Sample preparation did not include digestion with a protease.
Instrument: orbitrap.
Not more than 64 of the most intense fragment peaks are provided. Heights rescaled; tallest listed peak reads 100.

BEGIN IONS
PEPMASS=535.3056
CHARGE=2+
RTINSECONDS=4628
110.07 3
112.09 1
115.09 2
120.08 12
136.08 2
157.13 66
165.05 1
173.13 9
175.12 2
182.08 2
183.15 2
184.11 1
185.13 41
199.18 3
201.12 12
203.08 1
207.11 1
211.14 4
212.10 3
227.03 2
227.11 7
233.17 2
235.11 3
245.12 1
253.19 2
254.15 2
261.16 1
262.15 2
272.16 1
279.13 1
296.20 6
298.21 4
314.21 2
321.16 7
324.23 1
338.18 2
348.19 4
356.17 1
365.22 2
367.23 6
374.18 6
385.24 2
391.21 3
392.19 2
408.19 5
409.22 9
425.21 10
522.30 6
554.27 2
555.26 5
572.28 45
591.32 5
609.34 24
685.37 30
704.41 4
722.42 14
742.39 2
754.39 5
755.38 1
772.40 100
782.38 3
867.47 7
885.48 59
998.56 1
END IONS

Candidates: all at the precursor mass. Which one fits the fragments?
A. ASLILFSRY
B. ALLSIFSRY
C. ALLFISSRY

ALLSIFSRY, listed as B. Matched b and y ions: 8 for A, 11 for B and 8 for C.

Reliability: almost certain, 99%
Matched peaks: 112.09 imm(R-NH3); 120.08 imm(F); 136.08 imm(Y); 157.13 a2; 173.13 internal LS-CO; 182.08 y1; 185.13 b2; 201.12 internal LS; 207.11 internal FS-CO; 233.17 internal IF-CO; 235.11 internal FS; 261.16 internal IF; 296.20 internal LLS-H2O; 298.21 b3; 314.21 internal LLS; 321.16 y2-NH3; 338.18 y2; 348.19 internal SIF; 367.23 b4-H2O; 385.24 b4; 391.21 internal FSR; 408.19 y3-NH3; 425.21 y3; 554.27 y4-H2O; 555.26 y4-NH3; 572.28 y4; 685.37 y5; 754.39 y6-H2O; 755.38 y6-NH3; 772.40 y6; 867.47 y7-H2O; 885.48 y7; 998.56 y8